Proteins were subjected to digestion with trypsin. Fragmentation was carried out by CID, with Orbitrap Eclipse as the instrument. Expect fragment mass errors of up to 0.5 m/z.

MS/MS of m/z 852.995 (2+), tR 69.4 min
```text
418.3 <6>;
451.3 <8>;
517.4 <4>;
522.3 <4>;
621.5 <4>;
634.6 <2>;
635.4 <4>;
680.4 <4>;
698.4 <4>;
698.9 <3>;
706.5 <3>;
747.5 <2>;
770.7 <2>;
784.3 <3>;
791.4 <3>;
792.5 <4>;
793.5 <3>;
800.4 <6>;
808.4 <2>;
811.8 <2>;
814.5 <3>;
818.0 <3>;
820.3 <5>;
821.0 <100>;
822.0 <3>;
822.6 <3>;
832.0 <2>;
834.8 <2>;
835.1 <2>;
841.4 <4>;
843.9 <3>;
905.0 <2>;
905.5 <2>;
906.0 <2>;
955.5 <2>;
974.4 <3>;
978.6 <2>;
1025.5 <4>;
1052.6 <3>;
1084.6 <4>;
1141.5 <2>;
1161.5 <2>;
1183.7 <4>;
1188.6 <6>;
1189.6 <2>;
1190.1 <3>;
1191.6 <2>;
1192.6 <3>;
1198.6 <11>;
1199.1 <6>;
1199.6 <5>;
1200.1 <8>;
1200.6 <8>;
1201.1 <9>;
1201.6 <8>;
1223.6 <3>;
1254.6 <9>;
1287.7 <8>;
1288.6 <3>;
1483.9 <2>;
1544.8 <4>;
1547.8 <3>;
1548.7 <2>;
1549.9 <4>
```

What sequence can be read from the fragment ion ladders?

Precursor at m/z 852.995 and 2+, hence neutral mass 1703.975 Da.

The y series is read from the C-terminus and starts from water plus a proton (19.018):
y1 451.3: +432.3 = K(+304.21)
y3 621.5: +170.2 = a gap that could be A + V, or G + L/I
y? 1025.5: +404.0 = an unassigned stretch
y? 1188.6: +163.1 = Y
y? 1287.7: +99.1 = V
Step from the last y ion to MH+: 417.3 = L/I with the terminal +304.21

b series (read from the N-terminus; start 1.007, a proton):
b1 418.3: +417.3 = L/I with the terminal +304.21
b2 517.4: +99.1 = V
b3 680.4: +163.0 = Y
b? 808.4: +128.0 = a gap that could be Q, or A + G
b? 955.5: +147.1 = perhaps F, or M(+15.99)
b? 1084.6: +129.1 = E
b? 1141.5: +56.9 = G
b? 1254.6: +113.1 = L/I
Gap between the last b ion and the whole peptide (MH+, less water): 432.4 = K(+304.21)

Together the steps give [+304.2071]-LVY<gap 128.0><gap 147.1>EGLK[+304.2071], with each open stretch written as its mass. Mass does not tell L from I, so L stands for either.

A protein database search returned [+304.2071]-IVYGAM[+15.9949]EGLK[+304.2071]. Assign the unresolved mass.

128.0 Da is GA, whose residues add up to 128.059.
147.1 Da is M[+15.9949], whose residues add up to 147.035.
Whole peptide: calculated 1703.978 Da, measured 1703.975.

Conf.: very high
Interpreted peaks: b1 (418.3), y1 (451.3), b2 (517.4), y3 (621.5), b3 (680.4), b5 (808.4), prec-H2O(2+) (843.9), b6 (955.5), y7 (1025.5), b7 (1084.6), b8 (1141.5), y8 (1188.6), y8 13C (1189.6), b9 (1254.6), y9 (1287.7), y9 13C (1288.6)